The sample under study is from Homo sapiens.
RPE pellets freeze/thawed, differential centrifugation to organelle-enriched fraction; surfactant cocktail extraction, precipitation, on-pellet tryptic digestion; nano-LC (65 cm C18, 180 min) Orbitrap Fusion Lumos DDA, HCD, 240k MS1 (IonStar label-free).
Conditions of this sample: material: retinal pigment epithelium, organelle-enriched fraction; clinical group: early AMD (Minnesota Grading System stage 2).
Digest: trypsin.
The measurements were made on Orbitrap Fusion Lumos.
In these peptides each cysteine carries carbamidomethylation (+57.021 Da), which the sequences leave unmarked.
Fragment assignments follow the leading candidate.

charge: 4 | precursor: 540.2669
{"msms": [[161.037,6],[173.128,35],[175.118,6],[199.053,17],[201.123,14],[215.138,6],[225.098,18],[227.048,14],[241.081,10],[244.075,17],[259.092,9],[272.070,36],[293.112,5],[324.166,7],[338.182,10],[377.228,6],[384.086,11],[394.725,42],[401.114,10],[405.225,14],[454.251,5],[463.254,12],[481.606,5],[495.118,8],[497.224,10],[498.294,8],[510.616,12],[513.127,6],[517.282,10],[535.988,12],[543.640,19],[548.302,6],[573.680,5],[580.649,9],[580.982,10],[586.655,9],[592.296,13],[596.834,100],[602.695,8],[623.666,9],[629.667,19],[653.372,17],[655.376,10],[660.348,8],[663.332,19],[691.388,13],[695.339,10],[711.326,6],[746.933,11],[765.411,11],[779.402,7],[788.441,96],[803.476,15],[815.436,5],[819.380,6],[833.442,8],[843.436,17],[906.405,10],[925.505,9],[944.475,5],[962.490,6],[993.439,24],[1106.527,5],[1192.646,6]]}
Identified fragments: 596.834: y11++, 788.441: y7, 394.725: y7++, 272.070: b2, 629.667: y17+++, 543.640: y15+++, 225.098: internal SH, 653.372: y12++, 244.075: a2, 405.225: internal PAVH, 691.388: y6, 463.254: y8++, 510.616: y14+++, 384.086: b3-NH3, 401.114: b3, 241.081: internal Q[-17.0265]E, 338.182: internal SHI, 586.655: y16+++, 259.092: internal EE, 925.505: y8, 324.166: internal VSH, 513.127: b4-NH3, 548.302: y10++, 481.606: y13+++, 454.251: y8-H2O++
Interpretation: CQ[-17.0265]EEVSHIPAVHPGSFRPK
Certainty: very likely
Error: -1.9 ppm
Explained intensity: 56%
Bonds covered: 11 of 18
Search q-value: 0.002
Taxon: Homo sapiens
Order not shown by the fragments: C1-Q2, A10-V11, G14-K19